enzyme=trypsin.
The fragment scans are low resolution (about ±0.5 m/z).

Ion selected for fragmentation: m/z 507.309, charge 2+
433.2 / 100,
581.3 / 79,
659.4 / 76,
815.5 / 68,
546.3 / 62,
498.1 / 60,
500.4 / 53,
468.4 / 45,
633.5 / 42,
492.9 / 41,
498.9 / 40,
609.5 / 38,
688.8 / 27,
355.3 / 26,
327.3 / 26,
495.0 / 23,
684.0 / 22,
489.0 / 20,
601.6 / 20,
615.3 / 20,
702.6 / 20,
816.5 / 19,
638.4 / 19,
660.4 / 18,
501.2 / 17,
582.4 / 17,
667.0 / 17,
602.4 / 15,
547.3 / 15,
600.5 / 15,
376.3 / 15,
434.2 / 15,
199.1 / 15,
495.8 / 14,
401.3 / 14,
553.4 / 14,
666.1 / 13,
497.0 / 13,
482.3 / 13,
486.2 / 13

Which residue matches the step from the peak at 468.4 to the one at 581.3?
The peaks are 112.9 apart, matching leucine or isoleucine (L/I) with residue mass 113.1.

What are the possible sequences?
VVGVLLGSNR (secure)

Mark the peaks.
199.1: b2 | 327.3: a4 | 355.3: b4 | 376.3: y3 | 433.2: y4 | 434.2: y4 13C | 468.4: b5 | 498.1: precursor-H2O++ | 546.3: y5 | 547.3: y5 13C | 553.4: a6 | 581.3: b6 | 582.4: b6 13C | 638.4: b7 | 659.4: y6 | 660.4: y6 13C | 815.5: y8 | 816.5: y8 13C

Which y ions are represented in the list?
y3, y4, y5, y6 and y8.

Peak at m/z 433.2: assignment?
m/z 433.2 is identified as y4, representing the last 4 residues (GSNR), charge 1+.